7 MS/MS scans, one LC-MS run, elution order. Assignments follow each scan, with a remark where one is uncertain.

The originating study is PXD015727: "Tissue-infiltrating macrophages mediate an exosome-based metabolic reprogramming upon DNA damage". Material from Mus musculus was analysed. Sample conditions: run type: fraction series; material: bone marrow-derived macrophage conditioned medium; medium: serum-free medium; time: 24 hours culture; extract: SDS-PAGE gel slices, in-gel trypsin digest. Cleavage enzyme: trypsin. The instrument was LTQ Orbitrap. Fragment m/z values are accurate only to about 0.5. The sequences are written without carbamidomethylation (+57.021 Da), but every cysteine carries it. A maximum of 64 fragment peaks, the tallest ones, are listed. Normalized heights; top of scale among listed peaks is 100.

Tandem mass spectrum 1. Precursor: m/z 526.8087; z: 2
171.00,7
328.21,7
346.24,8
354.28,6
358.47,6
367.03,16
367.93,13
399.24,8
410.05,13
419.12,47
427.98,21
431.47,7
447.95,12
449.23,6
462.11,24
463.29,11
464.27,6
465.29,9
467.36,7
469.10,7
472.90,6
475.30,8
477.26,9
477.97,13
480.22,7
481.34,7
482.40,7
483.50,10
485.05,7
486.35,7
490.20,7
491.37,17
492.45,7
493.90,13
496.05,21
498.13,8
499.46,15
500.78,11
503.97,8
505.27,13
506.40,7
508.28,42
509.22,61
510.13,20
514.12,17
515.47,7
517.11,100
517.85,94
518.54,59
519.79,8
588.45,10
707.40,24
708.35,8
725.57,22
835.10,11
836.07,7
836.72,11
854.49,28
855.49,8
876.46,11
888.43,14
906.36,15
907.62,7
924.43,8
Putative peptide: VVEHLEKAK (99%)
Elemental formula: C47H81N13O14
Error: +0.2 ppm
Marked peaks:
346.24,y3
427.98,y7 2+
465.29,b4
475.30,y4
477.26,y8 2+
517.85,precursor-H2O 2+
588.45,y5
707.40,b6
708.35,b6 13C
725.57,y6
854.49,y7
855.49,y7 13C
888.43,b8-H2O
906.36,b8

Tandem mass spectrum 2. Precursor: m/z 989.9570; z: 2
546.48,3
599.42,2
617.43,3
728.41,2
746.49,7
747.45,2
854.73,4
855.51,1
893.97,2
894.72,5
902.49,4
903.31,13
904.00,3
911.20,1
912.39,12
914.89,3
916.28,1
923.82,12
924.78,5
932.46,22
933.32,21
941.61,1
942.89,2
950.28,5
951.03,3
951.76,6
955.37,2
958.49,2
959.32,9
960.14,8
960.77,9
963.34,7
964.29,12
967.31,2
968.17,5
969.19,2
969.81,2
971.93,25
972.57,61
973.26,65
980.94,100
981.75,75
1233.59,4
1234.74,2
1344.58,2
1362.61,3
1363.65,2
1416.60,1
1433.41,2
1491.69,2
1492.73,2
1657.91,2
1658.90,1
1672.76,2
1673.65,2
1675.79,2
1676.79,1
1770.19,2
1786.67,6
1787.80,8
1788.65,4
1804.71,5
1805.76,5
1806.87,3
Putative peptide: RMNM(ox)ELQLQGDSAQGER (30%); or RM(ox)NMELQLQGDSAQGER (10%); or WRDCQCANCLLVVER (5%); or none of these (55%)
Marked peaks, assuming the first:
902.49,b7-NH3
912.39,y16 2+
980.94,precursor-H2O 2+
1675.79,b15
1676.79,b15 13C
1786.67,b16-H2O
1787.80,b16-NH3
1788.65,b16-NH3 13C

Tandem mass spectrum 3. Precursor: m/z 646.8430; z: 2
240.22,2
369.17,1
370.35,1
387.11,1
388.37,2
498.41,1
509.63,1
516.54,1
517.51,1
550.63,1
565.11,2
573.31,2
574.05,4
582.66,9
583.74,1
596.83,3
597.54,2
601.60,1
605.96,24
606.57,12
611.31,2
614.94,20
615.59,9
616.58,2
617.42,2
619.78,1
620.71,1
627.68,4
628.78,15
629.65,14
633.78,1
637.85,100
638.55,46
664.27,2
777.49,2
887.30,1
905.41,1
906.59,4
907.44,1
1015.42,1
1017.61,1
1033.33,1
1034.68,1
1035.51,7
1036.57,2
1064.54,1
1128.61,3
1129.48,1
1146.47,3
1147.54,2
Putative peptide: EKEELM(ox)EKLK (99%)
Elemental formula: C55H97N13O20S
Error: +1.6 ppm
Marked peaks:
240.22,b2-H2O
582.66,y9 2+
637.85,precursor-H2O 2+
777.49,y6
906.59,y7
907.44,y7 13C
1035.51,y8
1036.57,y8 13C
1128.61,b9-H2O
1146.47,b9
1147.54,b9 13C

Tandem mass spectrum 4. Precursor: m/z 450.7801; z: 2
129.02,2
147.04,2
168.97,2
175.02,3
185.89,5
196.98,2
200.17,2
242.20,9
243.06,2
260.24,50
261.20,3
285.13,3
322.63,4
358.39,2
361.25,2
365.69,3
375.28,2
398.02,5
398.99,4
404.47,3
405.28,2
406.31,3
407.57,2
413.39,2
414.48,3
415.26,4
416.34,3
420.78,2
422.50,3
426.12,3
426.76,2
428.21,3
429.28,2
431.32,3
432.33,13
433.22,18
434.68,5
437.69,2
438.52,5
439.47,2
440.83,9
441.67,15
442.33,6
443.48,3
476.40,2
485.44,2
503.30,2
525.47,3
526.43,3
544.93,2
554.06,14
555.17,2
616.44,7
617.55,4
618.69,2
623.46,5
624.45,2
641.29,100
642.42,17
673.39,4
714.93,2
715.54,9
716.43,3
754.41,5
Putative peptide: GQVLKDLK (95%)
Elemental formula: C40H73N11O12
Error: +1.8 ppm
Marked peaks:
147.04,y1
168.97,b2-NH3
242.20,y2-H2O
260.24,y2
285.13,b3
375.28,y3
441.67,precursor-H2O 2+
503.30,y4
616.44,y5
641.29,b6
642.42,b6 13C
715.54,y6
716.43,y6 13C
754.41,b7

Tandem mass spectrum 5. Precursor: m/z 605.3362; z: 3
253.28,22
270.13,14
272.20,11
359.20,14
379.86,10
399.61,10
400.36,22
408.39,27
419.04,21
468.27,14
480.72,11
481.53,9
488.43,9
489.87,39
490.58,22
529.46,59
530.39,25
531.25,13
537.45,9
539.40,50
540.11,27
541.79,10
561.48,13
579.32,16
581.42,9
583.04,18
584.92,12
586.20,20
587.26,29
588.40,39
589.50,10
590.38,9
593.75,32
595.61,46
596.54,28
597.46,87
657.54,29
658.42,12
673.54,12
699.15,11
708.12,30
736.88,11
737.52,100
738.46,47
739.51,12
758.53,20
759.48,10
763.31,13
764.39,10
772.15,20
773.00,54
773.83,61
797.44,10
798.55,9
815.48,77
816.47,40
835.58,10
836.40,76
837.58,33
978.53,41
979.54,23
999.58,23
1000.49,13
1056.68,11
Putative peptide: LRPVAAEVYGTKEQPR (99%)
Elemental formula: C80H132N24O24
Error: +1.2 ppm
Marked peaks:
253.28,b2-NH3
270.13,b2
272.20,y2
379.86,y6 2+
400.36,y3
408.39,y7 2+
419.04,b8 2+
489.87,y8 2+
537.45,b5
539.40,y9 2+
579.32,b11 2+
657.54,y5
658.42,y5 13C
708.12,b13 2+
737.52,b7
738.46,b7 13C
758.53,y6
759.48,y6 13C
772.15,b14 2+
773.00,y14 2+
797.44,y7-H2O
815.48,y7
816.47,y7 13C
836.40,b8
837.58,b8 13C
978.53,y8
979.54,y8 13C
999.58,b9
1000.49,b9 13C
1056.68,b10

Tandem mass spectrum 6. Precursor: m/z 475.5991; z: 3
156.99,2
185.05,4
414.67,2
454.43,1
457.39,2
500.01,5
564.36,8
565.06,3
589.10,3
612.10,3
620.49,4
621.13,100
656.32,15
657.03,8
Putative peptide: LALETALM(ox)YGAKK (90%)
Elemental formula: C64H109N15O19S
Error: +0.7 ppm
Marked peaks:
156.99,a2
185.05,b2
500.01,y9 2+
564.36,y10 2+
621.13,y11 2+
656.32,y12 2+

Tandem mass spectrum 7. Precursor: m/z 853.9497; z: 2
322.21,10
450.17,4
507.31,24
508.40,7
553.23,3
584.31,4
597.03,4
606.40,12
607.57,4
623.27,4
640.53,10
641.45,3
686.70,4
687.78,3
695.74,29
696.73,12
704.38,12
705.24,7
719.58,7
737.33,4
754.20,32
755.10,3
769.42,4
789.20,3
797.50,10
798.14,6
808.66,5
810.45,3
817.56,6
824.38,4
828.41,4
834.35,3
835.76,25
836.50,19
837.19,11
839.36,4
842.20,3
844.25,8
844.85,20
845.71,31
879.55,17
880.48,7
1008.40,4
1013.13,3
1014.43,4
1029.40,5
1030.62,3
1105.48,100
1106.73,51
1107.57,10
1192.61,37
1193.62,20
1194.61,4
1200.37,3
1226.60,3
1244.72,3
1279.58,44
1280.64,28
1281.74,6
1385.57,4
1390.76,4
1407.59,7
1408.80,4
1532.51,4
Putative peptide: LSVQSSPECIVGKFR (99%)
Elemental formula: C74H123N21O23S
Error: +1.6 ppm
Marked peaks:
322.21,y2
450.17,y3
507.31,y4
508.40,y4 13C
553.23,y9 2+
584.31,b6-H2O
597.03,y10 2+
606.40,y5
607.57,y5 13C
640.53,y11 2+
704.38,y12 2+
719.58,y6
754.20,y13 2+
797.50,y14 2+
810.45,b8-H2O
828.41,b8
844.85,precursor-H2O 2+
879.55,y7
880.48,y7 13C
1105.48,y9
1192.61,y10
1193.62,y10 13C
1279.58,y11
1280.64,y11 13C
1385.57,b13
1390.76,y12-NH3